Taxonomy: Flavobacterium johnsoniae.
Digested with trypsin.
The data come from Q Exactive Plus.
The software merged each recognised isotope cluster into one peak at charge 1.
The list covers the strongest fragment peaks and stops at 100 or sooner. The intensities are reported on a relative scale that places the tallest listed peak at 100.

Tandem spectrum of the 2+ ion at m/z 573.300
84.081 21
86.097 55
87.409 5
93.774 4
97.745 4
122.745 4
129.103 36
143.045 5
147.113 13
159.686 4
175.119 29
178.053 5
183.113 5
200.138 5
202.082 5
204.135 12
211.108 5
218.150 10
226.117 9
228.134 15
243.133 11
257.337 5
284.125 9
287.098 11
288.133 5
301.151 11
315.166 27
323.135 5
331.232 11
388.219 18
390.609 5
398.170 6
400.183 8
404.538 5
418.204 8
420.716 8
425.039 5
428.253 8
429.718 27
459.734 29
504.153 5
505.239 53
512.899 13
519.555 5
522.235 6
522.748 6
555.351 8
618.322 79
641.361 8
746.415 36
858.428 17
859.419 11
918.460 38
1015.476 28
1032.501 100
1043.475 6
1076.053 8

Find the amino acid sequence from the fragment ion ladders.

Precursor m/z = 573.300, charge = 2+, neutral mass = 1144.585 Da.

y series from the C-terminal end, starting value H2O + H+ (19.018):
y1 175.119: +156.101 = R
y3 418.204: +243.085 = perhaps D + Q, or E + N, or G + W (order unknown)
y4 505.239: +87.035 = S
y5 618.322: +113.083 = L/I
y6 746.415: +128.093 = K
y? 918.460: +172.045 = perhaps D + G (order unknown)
y? 1032.501: +114.041 = N
Step from the last y ion to MH+: 113.09 = L/I

b series, read from the N-terminus, beginning at a proton (1.007):
b2 228.134: +227.127 = perhaps A + R, or L/I + N, or Q + V (order unknown)
b? 400.183: +172.049 = perhaps D + G (order unknown)
b? 641.361: +241.178 = perhaps K + L/I (order unknown)

The steps fix LN[172.049 Da]KLS[243.085 Da]R, where a mass stands for residues that they leave open. Any L could be I.

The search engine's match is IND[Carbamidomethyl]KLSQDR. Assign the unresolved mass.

172.049: D[Carbamidomethyl], 172.048 by calculation
243.085: QD, 243.086 by calculation
Peptide mass: 1144.584 Da (calculated).

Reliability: highly likely, 90%
What each peak is: 84.081 = immonium K-NH3 | 86.097 = immonium L/I | 175.119 = y1 | 200.138 = a2 | 211.108 = b2-NH3 | 228.134 = b2 | 287.098 = int(ND[Carbamidomethyl]) | 301.151 = y5-NH3++ | 400.183 = b3 | 418.204 = y3 | 459.734 = y7++ | 505.239 = y4 | 618.322 = y5 | 641.361 = b5 | 746.415 = y6 | 918.460 = y7 | 1015.476 = y8-NH3 | 1032.501 = y8